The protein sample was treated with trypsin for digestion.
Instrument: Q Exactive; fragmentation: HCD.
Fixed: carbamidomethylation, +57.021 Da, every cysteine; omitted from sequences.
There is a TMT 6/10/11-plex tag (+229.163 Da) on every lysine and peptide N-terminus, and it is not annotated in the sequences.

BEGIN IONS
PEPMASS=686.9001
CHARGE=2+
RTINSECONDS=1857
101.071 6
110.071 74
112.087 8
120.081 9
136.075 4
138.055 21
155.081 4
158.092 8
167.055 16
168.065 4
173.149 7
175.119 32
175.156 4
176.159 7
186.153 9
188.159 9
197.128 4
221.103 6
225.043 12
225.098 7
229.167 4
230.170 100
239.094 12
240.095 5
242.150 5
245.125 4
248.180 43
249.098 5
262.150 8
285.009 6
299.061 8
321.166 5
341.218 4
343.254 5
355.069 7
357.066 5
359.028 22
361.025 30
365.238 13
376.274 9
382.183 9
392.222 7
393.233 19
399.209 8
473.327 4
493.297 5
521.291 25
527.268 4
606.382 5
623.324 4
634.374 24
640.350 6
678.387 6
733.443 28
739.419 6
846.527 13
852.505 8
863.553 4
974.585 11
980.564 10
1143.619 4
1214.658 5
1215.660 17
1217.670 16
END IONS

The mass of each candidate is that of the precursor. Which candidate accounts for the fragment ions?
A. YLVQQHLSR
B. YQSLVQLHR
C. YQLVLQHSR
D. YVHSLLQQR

Candidate C. b and y ions that find a matching peak: 6 for A, 5 for B, 14 for C and 3 for D.

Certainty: 99%
Ion assignments: 101.071 (imm. Q) | 110.071 (imm. H) | 112.087 (imm. R-NH3) | 136.075 (imm. Y) | 158.092 (y1-NH3+) | 175.119 (y1+) | 225.098 (int HS) | 230.170 (intact tag) | 242.150 (int QL) | 245.125 (y2-NH3+) | 262.150 (y2+) | 341.218 (int QLV) | 365.238 (a1+) | 382.183 (y3-NH3+) | 393.233 (b1+) | 399.209 (y3+) | 493.297 (a2+) | 521.291 (b2+) | 527.268 (y4+) | 606.382 (a3+) | 623.324 (y5-NH3+) | 634.374 (b3+) | 640.350 (y5+) | 678.387 (prec-NH3++) | 733.443 (b4+) | 739.419 (y6+) | 846.527 (b5+) | 852.505 (y7+) | 974.585 (b6+) | 980.564 (y8+)